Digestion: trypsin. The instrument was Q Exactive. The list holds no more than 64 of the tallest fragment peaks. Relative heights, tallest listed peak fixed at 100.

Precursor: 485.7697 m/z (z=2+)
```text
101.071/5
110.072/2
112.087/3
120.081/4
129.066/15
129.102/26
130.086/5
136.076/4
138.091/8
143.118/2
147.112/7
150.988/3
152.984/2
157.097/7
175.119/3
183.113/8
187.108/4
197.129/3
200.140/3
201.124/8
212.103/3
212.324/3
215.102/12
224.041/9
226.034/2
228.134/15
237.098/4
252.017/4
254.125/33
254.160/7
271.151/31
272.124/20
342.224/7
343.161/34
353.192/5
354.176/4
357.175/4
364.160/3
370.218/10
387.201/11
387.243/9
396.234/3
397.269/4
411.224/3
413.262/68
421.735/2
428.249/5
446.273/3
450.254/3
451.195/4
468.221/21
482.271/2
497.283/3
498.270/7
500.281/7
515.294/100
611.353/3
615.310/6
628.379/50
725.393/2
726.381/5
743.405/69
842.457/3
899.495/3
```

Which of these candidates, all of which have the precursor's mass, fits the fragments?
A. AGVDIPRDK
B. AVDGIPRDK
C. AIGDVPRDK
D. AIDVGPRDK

The answer is A. The b and y ions that match come to 10 for A, 6 for B, 5 for C and 4 for D.

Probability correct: 99%
Labelled peaks:
y1: 147.11
y4: 515.29
y5: 628.38
y6: 743.41
y7^2+: 421.74
y8: 899.50
y8^2+: 450.25
b2: 129.07
b3: 228.13
b4: 343.16
y1-H2O: 129.10
y1-NH3: 130.09
y4-H2O: 497.28
y4-NH3: 498.27
y5-NH3: 611.35
y6-H2O: 725.39
y6-NH3: 726.38
a2: 101.07
a3: 200.14
internal-GV: 157.10
internal-VD-CO: 187.11
internal-VD: 215.10
internal-PR: 254.16
internal-GVD: 272.12
internal-DIPR: 482.27
imm R-NH3: 112.09